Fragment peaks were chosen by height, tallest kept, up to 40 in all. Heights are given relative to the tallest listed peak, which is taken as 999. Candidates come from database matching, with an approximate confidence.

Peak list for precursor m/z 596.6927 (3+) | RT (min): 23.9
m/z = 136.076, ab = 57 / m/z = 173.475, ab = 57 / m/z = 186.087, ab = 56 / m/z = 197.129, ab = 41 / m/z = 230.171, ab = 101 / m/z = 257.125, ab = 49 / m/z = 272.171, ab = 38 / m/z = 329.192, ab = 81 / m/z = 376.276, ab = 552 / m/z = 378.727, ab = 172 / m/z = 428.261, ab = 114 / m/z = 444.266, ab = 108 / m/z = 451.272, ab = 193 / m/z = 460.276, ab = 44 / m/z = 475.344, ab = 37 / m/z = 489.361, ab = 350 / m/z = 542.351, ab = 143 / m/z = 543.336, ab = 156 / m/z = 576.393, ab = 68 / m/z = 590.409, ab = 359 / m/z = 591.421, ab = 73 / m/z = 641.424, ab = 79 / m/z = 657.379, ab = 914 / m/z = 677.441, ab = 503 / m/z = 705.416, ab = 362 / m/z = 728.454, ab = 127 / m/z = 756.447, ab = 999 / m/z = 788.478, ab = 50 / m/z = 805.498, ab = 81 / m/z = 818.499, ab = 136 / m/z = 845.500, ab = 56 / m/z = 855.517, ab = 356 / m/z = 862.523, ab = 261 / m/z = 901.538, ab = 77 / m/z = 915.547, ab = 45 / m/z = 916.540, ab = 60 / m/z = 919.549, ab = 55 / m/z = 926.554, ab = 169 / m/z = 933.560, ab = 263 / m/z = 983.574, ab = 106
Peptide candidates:
1. [+229.1629]-DVVNVVAGQSTLK[+229.1629] [very high, 99%]
PTMs: a TMT 6/10/11-plex tag on the N-terminus and a TMT 6/10/11-plex tag on K13 | Formula: C73[13C]8H140N18[15N]2O24 | Calculated monoisotopic mass: 1787.0558 Da | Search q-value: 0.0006 | Residues the ladder does not order: D1-V2
Identified fragments:
m/z = 136.076, ab = 57, assignment = ? / m/z = 173.475, ab = 57, assignment = ? / m/z = 186.087, ab = 56, assignment = internal-GQ / m/z = 197.129, ab = 41, assignment = ? / m/z = 230.171, ab = 101, assignment = tag ion / m/z = 257.125, ab = 49, assignment = internal-AGQ / m/z = 272.171, ab = 38, assignment = ? / m/z = 329.192, ab = 81, assignment = ? / m/z = 376.276, ab = 552, assignment = y(1) / m/z = 378.727, ab = 172, assignment = ? / m/z = 428.261, ab = 114, assignment = ? / m/z = 444.266, ab = 108, assignment = b(2) / m/z = 451.272, ab = 193, assignment = ? / m/z = 460.276, ab = 44, assignment = ? / m/z = 475.344, ab = 37, assignment = ? / m/z = 489.361, ab = 350, assignment = y(2) / m/z = 542.351, ab = 143, assignment = ? / m/z = 543.336, ab = 156, assignment = b(3) / m/z = 576.393, ab = 68, assignment = ? / m/z = 590.409, ab = 359, assignment = y(3) / m/z = 591.421, ab = 73, assignment = ? / m/z = 641.424, ab = 79, assignment = ? / m/z = 657.379, ab = 914, assignment = b(4) / m/z = 677.441, ab = 503, assignment = y(4) / m/z = 705.416, ab = 362, assignment = ? / m/z = 728.454, ab = 127, assignment = a(5) / m/z = 756.447, ab = 999, assignment = b(5) / m/z = 788.478, ab = 50, assignment = y(5)-17 / m/z = 805.498, ab = 81, assignment = y(5) / m/z = 818.499, ab = 136, assignment = ? / m/z = 845.500, ab = 56, assignment = y(6)-17 / m/z = 855.517, ab = 356, assignment = b(6) / m/z = 862.523, ab = 261, assignment = y(6) / m/z = 901.538, ab = 77, assignment = ? / m/z = 915.547, ab = 45, assignment = y(7)-18 / m/z = 916.540, ab = 60, assignment = y(7)-17 / m/z = 919.549, ab = 55, assignment = ? / m/z = 926.554, ab = 169, assignment = b(7) / m/z = 933.560, ab = 263, assignment = y(7) / m/z = 983.574, ab = 106, assignment = b(8)

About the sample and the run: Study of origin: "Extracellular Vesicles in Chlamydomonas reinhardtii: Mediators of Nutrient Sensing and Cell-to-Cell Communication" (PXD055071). The sample material stems from Chlamydomonas reinhardtii. Recorded for this sample: material: extracellular vesicles from culture medium. Protease: trypsin. The instrument was Orbitrap Fusion, and the fragmentation method was HCD.